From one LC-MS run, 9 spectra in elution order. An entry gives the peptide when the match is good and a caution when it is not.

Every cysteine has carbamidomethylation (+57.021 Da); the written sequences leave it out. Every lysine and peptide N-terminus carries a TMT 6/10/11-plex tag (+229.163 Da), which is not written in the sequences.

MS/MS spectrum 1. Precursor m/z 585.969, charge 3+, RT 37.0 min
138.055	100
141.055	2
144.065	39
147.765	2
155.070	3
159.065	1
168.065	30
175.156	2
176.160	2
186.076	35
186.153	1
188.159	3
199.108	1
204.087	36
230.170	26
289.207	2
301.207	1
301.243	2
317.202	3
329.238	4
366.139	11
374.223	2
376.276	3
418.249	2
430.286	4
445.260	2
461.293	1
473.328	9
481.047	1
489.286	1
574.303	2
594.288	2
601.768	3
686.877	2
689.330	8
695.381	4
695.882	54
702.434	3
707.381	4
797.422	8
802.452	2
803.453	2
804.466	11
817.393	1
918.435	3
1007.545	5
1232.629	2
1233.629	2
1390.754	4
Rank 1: SGAEDQTPK + O-linked sugar of composition HexNAc1Hex1 (+365.132 Da) (site open)
ID confidence: 0.90
Measured neutral mass: 1754.885 Da
Matched peaks: 376.276 -> y1 +K | 473.328 -> y2 +P | 702.434 -> y4 +QT | 317.202 -> b1 +S | 374.223 -> b2 +G | 445.260 -> b3 +A | 574.303 -> b4 +E | 689.330 -> b5 +D | 817.393 -> b6 +Q | 918.435 -> b7 +T | 289.207 -> a1 | 138.055 -> HexNAc fragment oxonium | 144.065 -> HexNAc fragment oxonium | 168.065 -> HexNAc-2H2O oxonium | 186.076 -> HexNAc-H2O oxonium | 204.087 -> HexNAc oxonium | 366.139 -> HexHexNAc oxonium | 695.882 -> Y0²⁺ | 797.422 -> Y1²⁺ | 1390.754 -> Y0 | 199.108 -> TP internal | 230.170 -> whole tag

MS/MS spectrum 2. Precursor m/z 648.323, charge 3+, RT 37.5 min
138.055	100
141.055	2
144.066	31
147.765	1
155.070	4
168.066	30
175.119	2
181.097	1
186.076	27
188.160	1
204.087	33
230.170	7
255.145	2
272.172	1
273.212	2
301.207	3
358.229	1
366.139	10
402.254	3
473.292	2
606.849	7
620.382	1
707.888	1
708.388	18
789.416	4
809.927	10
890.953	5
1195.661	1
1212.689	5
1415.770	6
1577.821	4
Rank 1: ATAPTAQAPR plus O-linked sugar of composition HexNAc2Hex2 (+730.264 Da), site not determined
ID confidence: 0.90
Measured neutral mass: 1941.947 Da
Matched peaks: 175.119 -> y1 +R | 272.172 -> y2 +P | 301.207 -> b1 +A | 402.254 -> b2 +T | 473.292 -> b3 +A | 255.145 -> y2-NH3 | 273.212 -> a1 | 138.055 -> HexNAc fragment oxonium | 144.066 -> HexNAc fragment oxonium | 168.066 -> HexNAc-2H2O oxonium | 186.076 -> HexNAc-H2O oxonium | 204.087 -> HexNAc oxonium | 366.139 -> HexHexNAc oxonium | 606.849 -> Y0²⁺ | 708.388 -> Y1²⁺ | 1212.689 -> Y0 | 1415.770 -> Y1 | 230.170 -> whole tag

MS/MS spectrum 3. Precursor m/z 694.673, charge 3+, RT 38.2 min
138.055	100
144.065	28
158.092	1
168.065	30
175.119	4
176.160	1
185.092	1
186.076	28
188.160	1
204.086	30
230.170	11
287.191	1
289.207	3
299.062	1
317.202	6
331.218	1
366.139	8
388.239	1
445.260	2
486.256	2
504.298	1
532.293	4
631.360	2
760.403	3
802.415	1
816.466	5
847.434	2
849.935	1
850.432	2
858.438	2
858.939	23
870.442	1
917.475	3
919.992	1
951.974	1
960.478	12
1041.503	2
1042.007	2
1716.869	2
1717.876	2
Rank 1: SAGSVESPSVSSTHR with O-linked sugar of composition HexNAc1Hex1 (+365.132 Da); the site is not settled
ID confidence: 0.90
Measured neutral mass: 2080.997 Da
Matched peaks: 175.119 -> y1 +R | 870.442 -> y8 | 317.202 -> b1 +S | 388.239 -> b2 +A | 445.260 -> b3 +G | 532.293 -> b4 +S | 631.360 -> b5 +V | 760.403 -> b6 +E | 847.434 -> b7 +S | 158.092 -> y1-NH3 | 289.207 -> a1 | 504.298 -> a4 | 138.055 -> HexNAc fragment oxonium | 144.065 -> HexNAc fragment oxonium | 168.065 -> HexNAc-2H2O oxonium | 186.076 -> HexNAc-H2O oxonium | 204.086 -> HexNAc oxonium | 366.139 -> HexHexNAc oxonium | 858.939 -> Y0²⁺ | 960.478 -> Y1²⁺ | 1716.869 -> Y0 | 1041.503 -> precursor²⁺ | 185.092 -> SP internal | 230.170 -> whole tag | 1042.007 -> precursor²⁺ 13C | 1717.876 -> Y0 13C

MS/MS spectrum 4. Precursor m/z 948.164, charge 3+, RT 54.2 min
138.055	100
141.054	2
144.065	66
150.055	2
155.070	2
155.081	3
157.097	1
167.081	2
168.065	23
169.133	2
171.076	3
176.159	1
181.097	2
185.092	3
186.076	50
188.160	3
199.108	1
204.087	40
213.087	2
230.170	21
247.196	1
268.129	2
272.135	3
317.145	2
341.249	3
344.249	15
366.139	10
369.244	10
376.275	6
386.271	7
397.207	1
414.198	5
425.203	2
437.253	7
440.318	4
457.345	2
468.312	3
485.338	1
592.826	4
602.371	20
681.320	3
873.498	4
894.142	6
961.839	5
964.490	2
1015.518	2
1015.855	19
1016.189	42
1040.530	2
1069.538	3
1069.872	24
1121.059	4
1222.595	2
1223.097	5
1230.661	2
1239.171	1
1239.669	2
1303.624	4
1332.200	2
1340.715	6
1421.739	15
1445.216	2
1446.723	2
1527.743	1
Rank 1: unidentified
Measured neutral mass: 2841.470 Da

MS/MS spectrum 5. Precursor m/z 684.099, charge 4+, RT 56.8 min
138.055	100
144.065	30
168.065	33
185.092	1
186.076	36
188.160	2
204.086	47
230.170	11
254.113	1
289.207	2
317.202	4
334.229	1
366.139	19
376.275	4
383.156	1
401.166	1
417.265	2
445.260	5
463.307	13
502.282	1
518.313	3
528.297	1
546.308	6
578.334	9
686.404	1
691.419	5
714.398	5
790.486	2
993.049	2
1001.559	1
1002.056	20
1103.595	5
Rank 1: SQTPAPSSEVVLDSK + O-linked sugar of composition HexNAc2Hex2 (+730.264 Da) (site open)
ID confidence: 0.90
Measured neutral mass: 2732.367 Da
Matched peaks: 376.275 -> y1 +K | 463.307 -> y2 +S | 578.334 -> y3 +D | 691.419 -> y4 +L | 790.486 -> y5 +V | 317.202 -> b1 +S | 445.260 -> b2 +Q | 546.308 -> b3 +T | 714.398 -> b5 +PA | 528.297 -> b3-H2O | 289.207 -> a1 | 417.265 -> a2 | 518.313 -> a3 | 686.404 -> a5 | 138.055 -> HexNAc fragment oxonium | 144.065 -> HexNAc fragment oxonium | 168.065 -> HexNAc-2H2O oxonium | 186.076 -> HexNAc-H2O oxonium | 204.086 -> HexNAc oxonium | 366.139 -> HexHexNAc oxonium | 1002.056 -> Y0²⁺ | 1103.595 -> Y1²⁺ | 185.092 -> PS internal | 401.166 -> PSSE internal | 230.170 -> whole tag

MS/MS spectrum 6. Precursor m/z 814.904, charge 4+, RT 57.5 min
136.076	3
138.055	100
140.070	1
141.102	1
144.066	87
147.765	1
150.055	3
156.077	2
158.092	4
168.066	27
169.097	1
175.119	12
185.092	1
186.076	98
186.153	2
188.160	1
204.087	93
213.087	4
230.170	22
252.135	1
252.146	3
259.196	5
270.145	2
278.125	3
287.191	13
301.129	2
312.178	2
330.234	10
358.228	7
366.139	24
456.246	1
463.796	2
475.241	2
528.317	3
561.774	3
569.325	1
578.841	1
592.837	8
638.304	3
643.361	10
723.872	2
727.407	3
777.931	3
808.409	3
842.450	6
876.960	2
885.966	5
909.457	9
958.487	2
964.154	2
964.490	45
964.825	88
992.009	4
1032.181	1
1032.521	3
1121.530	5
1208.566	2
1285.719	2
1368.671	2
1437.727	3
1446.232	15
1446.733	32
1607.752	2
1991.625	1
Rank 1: GAPNKEETPATESPDTGLYYHR with O-linked sugar of composition HexNAc1Hex1 (+365.132 Da) (unlocalised)
ID confidence: 0.90
Measured neutral mass: 3255.587 Da
Matched peaks: 175.119 -> y1 +R | 312.178 -> y2 +H | 475.241 -> y3 +Y | 638.304 -> y4 +Y | 808.409 -> y6 +GL | 270.145 -> y6³⁺ | 909.457 -> y7 +T | 1121.530 -> y9 +PD | 1208.566 -> y10 +S | 287.191 -> b1 +G | 358.228 -> b2 +A | 569.325 -> b4 +PN | 463.796 -> b5²⁺ +K | 528.317 -> b6²⁺ +E | 592.837 -> b7²⁺ +E | 1285.719 -> b8 +T | 643.361 -> b8²⁺ | 727.407 -> b10²⁺ +PA | 777.931 -> b11²⁺ +T | 842.450 -> b12²⁺ +E | 885.966 -> b13²⁺ +S | 992.009 -> b15²⁺ +PD | 158.092 -> y1-NH3 | 876.960 -> b13-H2O²⁺ | 259.196 -> a1 | 330.234 -> a2 | 138.055 -> HexNAc fragment oxonium | 144.066 -> HexNAc fragment oxonium | 168.066 -> HexNAc-2H2O oxonium | 186.076 -> HexNAc-H2O oxonium | 204.087 -> HexNAc oxonium | 366.139 -> HexHexNAc oxonium | 964.490 -> Y0³⁺ | 1032.181 -> Y1³⁺ | 1446.232 -> Y0²⁺ | 141.102 -> AP-CO internal | 169.097 -> AP internal | 185.092 -> SP internal | 213.087 -> PD internal | 301.129 -> YH internal | 136.076 -> imm. Y | 230.170 -> whole tag | 964.825 -> Y0³⁺ 13C | 1032.521 -> Y1³⁺ 13C | 1446.733 -> Y0²⁺ 13C

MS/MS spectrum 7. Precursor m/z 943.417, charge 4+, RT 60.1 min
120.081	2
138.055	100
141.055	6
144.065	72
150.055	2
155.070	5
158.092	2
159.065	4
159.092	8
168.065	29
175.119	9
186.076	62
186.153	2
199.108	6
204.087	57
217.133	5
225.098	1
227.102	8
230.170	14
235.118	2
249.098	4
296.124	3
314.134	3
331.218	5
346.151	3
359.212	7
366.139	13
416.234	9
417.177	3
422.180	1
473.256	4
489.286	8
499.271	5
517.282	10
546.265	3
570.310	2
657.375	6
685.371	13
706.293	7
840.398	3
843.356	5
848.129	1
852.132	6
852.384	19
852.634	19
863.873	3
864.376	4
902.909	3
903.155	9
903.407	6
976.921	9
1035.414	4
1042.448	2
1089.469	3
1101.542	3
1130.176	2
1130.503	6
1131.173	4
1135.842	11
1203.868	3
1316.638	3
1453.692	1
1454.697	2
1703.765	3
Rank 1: EGTPAPFGDQSHPEPESWNAAQHCQQDR + O-linked sugar of composition HexNAc1Hex1 (+365.132 Da) (site open)
ID confidence: 0.90
Measured neutral mass: 3769.639 Da
Matched peaks: 175.119 -> y1 +R | 546.265 -> y4 +QQD | 706.293 -> y5 +C | 843.356 -> y6 +H | 422.180 -> y6²⁺ | 1042.448 -> y8 +AQ | 863.873 -> y14²⁺ | 976.921 -> y16²⁺ +PE | 359.212 -> b1 +E | 416.234 -> b2 +G | 517.282 -> b3 +T | 685.371 -> b5 +PA | 1101.542 -> b9 | 1316.638 -> b11 +QS | 1453.692 -> b12 +H | 840.398 -> b14²⁺ +PE | 158.092 -> y1-NH3 | 499.271 -> b3-H2O | 331.218 -> a1 | 489.286 -> a3 | 657.375 -> a5 | 138.055 -> HexNAc fragment oxonium | 144.065 -> HexNAc fragment oxonium | 168.065 -> HexNAc-2H2O oxonium | 186.076 -> HexNAc-H2O oxonium | 204.087 -> HexNAc oxonium | 366.139 -> HexHexNAc oxonium | 852.132 -> Y0⁴⁺ | 902.909 -> Y1⁴⁺ | 1135.842 -> Y0³⁺ | 199.108 -> TP internal | 225.098 -> SH internal | 227.102 -> PE internal | 235.118 -> HP internal | 296.124 -> PES-H2O internal | 314.134 -> PES internal | 417.177 -> PFGD internal | 120.081 -> imm. F | 159.092 -> imm. W | 230.170 -> whole tag | 852.384 -> Y0⁴⁺ 13C | 852.634 -> Y0⁴⁺ 13C2 | 864.376 -> y14²⁺ 13C | 903.155 -> Y1⁴⁺ 13C | 903.407 -> Y1⁴⁺ 13C2 | 1454.697 -> b12 13C

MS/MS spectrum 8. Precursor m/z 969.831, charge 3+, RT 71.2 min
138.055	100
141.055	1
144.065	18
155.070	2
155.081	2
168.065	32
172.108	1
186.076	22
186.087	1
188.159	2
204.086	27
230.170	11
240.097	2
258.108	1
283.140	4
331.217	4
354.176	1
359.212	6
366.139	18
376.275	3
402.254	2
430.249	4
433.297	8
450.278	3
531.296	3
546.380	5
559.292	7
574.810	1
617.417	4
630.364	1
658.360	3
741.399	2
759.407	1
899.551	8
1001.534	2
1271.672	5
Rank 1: EAEVT(O-HexNAc1Hex1)LEAGGAEQEPGQALGK
ID confidence: 0.90
Modified residues: O-linked sugar of composition HexNAc1Hex1 on T5
Calculated mass: 2906.4650 Da
Measured neutral mass: 2906.471 Da
Order taken from the database: L6-E7, A8-E14, P15-Q17
Matched peaks: 376.275 -> y1 +K | 433.297 -> y2 +G | 546.380 -> y3 +L | 617.417 -> y4 +A | 899.551 -> y7 +PGQ | 450.278 -> y7²⁺ | 359.212 -> b1 +E | 430.249 -> b2 +A | 559.292 -> b3 +E | 658.360 -> b4 +V | 759.407 -> b5 +T | 1001.534 -> b7 +LE | 741.399 -> b5-H2O | 331.217 -> a1 | 402.254 -> a2 | 531.296 -> a3 | 630.364 -> a4 | 138.055 -> HexNAc fragment oxonium | 144.065 -> HexNAc fragment oxonium | 168.065 -> HexNAc-2H2O oxonium | 186.076 -> HexNAc-H2O oxonium | 204.086 -> HexNAc oxonium | 366.139 -> HexHexNAc oxonium | 1271.672 -> Y0²⁺ | 155.081 -> PG internal | 186.087 -> GQ internal | 240.097 -> EQ-H2O internal | 258.108 -> EQ internal | 283.140 -> PGQ internal | 354.176 -> PGQA internal | 230.170 -> whole tag

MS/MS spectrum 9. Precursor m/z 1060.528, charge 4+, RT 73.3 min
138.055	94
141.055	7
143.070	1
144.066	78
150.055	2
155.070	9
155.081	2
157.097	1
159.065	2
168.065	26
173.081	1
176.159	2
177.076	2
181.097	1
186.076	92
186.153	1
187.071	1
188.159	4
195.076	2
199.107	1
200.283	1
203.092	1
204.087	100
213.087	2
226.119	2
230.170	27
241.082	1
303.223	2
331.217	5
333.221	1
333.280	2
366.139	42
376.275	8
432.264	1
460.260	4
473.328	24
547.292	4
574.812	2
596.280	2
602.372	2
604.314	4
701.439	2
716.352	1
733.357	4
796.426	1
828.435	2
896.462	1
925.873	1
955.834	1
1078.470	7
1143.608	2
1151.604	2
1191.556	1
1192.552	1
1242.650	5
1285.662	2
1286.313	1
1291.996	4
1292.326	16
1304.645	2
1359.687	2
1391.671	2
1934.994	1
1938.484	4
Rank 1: TESGEETDLISPPQEEVKSSEPTEDVEPK with O-linked sugar of composition HexNAc1Hex1 (+365.132 Da); the site is not settled
ID confidence: 0.90
Measured neutral mass: 4238.083 Da
Matched peaks: 376.275 -> y1 +K | 473.328 -> y2 +P | 602.372 -> y3 +E | 701.439 -> y4 +V | 1143.608 -> y8 | 1359.687 -> y10 +SE | 828.435 -> y18³⁺ | 1285.662 -> y19²⁺ +S | 331.217 -> b1 +T | 460.260 -> b2 +E | 547.292 -> b3 +S | 604.314 -> b4 +G | 733.357 -> b5 +E | 1078.470 -> b8 +ETD | 1191.556 -> b9 +L | 1304.645 -> b10 +I | 1391.671 -> b11 +S | 303.223 -> a1 | 432.264 -> a2 | 138.055 -> HexNAc fragment oxonium | 144.066 -> HexNAc fragment oxonium | 168.065 -> HexNAc-2H2O oxonium | 186.076 -> HexNAc-H2O oxonium | 204.087 -> HexNAc oxonium | 366.139 -> HexHexNAc oxonium | 1291.996 -> Y0³⁺ | 181.097 -> PT-H2O internal | 187.071 -> GE internal | 199.107 -> PT internal | 226.119 -> PQ internal | 230.170 -> whole tag | 1192.552 -> b9 13C | 1292.326 -> Y0³⁺ 13C

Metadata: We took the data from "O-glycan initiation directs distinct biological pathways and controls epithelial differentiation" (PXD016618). The sample comes from Homo sapiens. The study asks which biological pathways depend on each of the three main O-glycan initiating enzymes (GalNAc-T1, T2, T3) in keratinocytes. Isogenic HaCaT knockout lines were compared with wild type using transcriptomics, phosphoproteomics and differential O-glycoproteomics. These runs are high pH fractions of one TMT10plex-labelled mix of wild type and knockout clones, enriched for O-glycopeptides by Jacalin lectin. Reduction, alkylation, tryptic digestion, neuraminidase desialylation, TMT10plex labelling of wild type and GALNT1/2/3 knockout clones, Jacalin lectin weak affinity enrichment, high pH fractionation; nanoLC on Orbitrap Fusion with HCD/ETD fragmentation. The sample: run type: fraction series; strain: HaCaT; material: keratinocyte cell line; extract: Jacalin lectin enriched desialylated O-glycopeptides; method: TMT10plex, Orbitrap Fusion, HCD/ETD; mixed conditions: wild type, GALNT1 knockout, GALNT2 knockout, GALNT3 knockout (three clones each); fraction: high pH fraction 2. Enzyme used for proteolysis: trypsin.